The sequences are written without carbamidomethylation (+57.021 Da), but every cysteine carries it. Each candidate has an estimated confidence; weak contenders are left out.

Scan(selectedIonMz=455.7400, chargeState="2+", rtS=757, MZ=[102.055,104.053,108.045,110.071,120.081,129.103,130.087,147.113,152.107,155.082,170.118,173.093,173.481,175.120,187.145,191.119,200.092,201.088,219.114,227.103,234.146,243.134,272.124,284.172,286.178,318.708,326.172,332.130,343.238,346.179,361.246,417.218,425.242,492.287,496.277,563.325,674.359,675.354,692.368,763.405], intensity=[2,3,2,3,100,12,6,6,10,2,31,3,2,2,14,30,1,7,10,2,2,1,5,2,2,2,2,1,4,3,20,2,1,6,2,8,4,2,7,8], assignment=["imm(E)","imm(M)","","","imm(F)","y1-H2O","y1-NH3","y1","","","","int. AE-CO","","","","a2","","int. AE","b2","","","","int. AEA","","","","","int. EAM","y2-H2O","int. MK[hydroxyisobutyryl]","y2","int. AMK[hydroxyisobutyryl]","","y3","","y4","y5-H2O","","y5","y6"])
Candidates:
* FAEAMK[hydroxyisobutyryl]K (very likely, 90%)
Molecular formula: C41H67N9O12S | Calculated monoisotopic mass: 909.4630 Da | Error: +2.7 ppm | Bond coverage: 6 of 6 | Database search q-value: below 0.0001 | Source protein: Succinate-semialdehyde dehydrogenase, mitochondrial (Aldh5a1, Q8BWF0) | Protein positions: 348-354 | Species: Mus musculus | Precursor neutral mass: 909.465 Da

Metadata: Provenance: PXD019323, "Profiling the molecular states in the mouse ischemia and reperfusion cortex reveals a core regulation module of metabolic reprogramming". In terms of species, the sample is from Mus musculus. Protein cleavage by trypsin. The measurements used Q Exactive Plus as the mass spectrometer and HCD for fragmentation.